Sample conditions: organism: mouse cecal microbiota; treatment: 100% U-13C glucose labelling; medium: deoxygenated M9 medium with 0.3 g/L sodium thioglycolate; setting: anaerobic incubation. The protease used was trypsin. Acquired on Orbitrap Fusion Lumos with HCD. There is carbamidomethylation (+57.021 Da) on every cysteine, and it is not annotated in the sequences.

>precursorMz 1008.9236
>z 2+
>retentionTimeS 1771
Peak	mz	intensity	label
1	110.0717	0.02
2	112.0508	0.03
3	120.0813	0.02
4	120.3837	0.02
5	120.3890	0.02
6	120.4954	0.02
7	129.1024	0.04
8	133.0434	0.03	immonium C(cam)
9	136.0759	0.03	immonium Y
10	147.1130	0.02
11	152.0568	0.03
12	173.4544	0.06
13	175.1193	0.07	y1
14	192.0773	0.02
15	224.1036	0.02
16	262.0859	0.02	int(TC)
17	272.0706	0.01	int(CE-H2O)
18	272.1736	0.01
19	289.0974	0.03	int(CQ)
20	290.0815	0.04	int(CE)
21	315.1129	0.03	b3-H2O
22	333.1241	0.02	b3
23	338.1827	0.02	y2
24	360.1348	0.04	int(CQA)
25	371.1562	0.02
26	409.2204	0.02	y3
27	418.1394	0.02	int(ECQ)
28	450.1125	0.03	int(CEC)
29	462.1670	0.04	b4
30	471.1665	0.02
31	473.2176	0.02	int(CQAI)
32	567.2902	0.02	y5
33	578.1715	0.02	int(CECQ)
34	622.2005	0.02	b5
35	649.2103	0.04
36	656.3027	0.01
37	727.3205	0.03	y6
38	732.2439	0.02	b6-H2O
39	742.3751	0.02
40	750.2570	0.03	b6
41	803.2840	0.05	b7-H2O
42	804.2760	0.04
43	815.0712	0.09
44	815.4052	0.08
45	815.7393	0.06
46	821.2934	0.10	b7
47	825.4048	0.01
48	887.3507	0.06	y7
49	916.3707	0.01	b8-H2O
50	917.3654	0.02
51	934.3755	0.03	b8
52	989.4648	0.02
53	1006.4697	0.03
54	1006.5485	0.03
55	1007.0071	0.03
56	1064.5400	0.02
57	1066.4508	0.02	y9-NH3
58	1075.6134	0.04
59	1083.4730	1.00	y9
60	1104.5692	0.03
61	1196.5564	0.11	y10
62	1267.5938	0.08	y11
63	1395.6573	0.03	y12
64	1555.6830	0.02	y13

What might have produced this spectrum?
ATCECQAIPVCCGTAYR [almost certain]